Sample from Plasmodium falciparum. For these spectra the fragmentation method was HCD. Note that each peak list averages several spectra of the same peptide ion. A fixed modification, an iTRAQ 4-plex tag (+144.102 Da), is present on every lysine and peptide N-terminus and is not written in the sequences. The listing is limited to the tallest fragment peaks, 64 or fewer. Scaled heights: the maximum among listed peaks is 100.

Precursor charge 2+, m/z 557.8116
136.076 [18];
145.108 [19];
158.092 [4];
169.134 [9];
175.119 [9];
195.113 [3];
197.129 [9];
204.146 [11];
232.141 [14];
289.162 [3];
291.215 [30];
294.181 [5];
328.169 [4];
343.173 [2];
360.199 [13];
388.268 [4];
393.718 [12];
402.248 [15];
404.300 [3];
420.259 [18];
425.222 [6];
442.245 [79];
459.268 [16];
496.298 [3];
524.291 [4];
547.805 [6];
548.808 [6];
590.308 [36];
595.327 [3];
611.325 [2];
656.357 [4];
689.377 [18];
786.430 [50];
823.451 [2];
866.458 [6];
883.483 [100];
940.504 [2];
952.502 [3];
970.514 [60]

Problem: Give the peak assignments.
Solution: 175.119: y1 +R, 289.162: y3 +GG, 360.199: y4 +A, 459.268: y5 +V, 590.308: y6 +M, 689.377: y7 +V, 786.430: y8 +P, 393.718: y8²⁺, 442.245: y9²⁺ +P, 232.141: b1 +S, 656.357: b5, 883.483: b8 +VAG, 940.504: b9 +G, 158.092: y1-NH3, 343.173: y4-NH3, 866.458: y9-NH3, 204.146: a1, 548.808: precursor-H2O²⁺, 169.134: int. PV-CO, 195.113: int. PP, 197.129: int. PV, 294.181: int. PPV, 328.169: int. PVM, 425.222: int. PPVM, 524.291: int. PPVMV, 595.327: int. PPVMVA, 145.108: intact tag

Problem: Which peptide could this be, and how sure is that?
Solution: SPPVMVAGGR [firm, 99%]

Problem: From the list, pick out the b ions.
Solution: b1, b5, b8 and b9.

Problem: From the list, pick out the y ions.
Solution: y1, y3, y4, y5, y6, y7, y8 and y9.

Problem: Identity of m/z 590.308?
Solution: The ion y6 accounts for m/z 590.308: the last 6 residues (MVAGGR), charge 1+.